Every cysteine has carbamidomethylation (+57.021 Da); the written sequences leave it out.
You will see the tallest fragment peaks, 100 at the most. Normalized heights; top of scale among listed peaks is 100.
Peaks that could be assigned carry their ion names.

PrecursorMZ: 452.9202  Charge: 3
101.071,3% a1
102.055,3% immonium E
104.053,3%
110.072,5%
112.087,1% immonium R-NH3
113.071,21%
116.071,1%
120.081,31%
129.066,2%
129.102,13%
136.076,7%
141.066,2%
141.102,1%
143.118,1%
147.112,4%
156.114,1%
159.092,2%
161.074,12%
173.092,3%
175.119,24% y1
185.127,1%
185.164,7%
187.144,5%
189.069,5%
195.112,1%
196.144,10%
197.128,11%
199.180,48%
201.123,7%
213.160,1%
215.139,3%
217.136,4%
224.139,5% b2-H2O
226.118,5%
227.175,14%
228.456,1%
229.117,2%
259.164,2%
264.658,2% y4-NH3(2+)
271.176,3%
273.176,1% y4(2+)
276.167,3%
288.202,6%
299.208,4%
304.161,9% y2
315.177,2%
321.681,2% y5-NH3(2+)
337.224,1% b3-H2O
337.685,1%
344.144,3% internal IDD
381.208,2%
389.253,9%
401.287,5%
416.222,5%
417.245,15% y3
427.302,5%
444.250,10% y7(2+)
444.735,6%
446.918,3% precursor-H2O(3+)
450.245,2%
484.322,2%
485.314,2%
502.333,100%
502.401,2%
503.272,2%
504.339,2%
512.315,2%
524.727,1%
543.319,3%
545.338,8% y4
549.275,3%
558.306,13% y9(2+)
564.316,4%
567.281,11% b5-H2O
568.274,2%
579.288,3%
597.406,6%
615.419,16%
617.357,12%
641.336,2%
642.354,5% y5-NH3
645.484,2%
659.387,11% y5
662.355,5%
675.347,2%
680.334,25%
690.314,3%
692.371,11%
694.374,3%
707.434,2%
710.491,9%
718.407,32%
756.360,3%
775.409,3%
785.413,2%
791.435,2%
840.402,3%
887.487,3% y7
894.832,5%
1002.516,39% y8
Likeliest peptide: QLIDDINKIER
Conf.: 99%
Lower-ranked matches: none
Modifications: none | Share of listed intensity explained: 23% | Precursor neutral mass: 1355.739 Da | Stretches of unproven order: Q1-L2, D5-I6
Further peaks fit a co-eluting peptide: GMTDLLTR/2 at m/z 453.74, with b2 189.07, y2 276.17, y3 389.25, y4 502.33, y5 617.36, y6 718.41

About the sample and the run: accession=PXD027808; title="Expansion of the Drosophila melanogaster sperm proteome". The sample comes from Drosophila melanogaster. Sperm in LDS buffer with reducing agent, 1D SDS-PAGE, in-gel trypsin digestion; nano C18 EASY-spray column, 120 min acetonitrile gradient; Q Exactive, data-dependent Top 20 MS/MS. The sample: strain: w1118; material: sperm from seminal vesicles; time: 7 days old; medium: cornmeal medium. Peptides were produced with trypsin as the protease. The instrument was Q Exactive.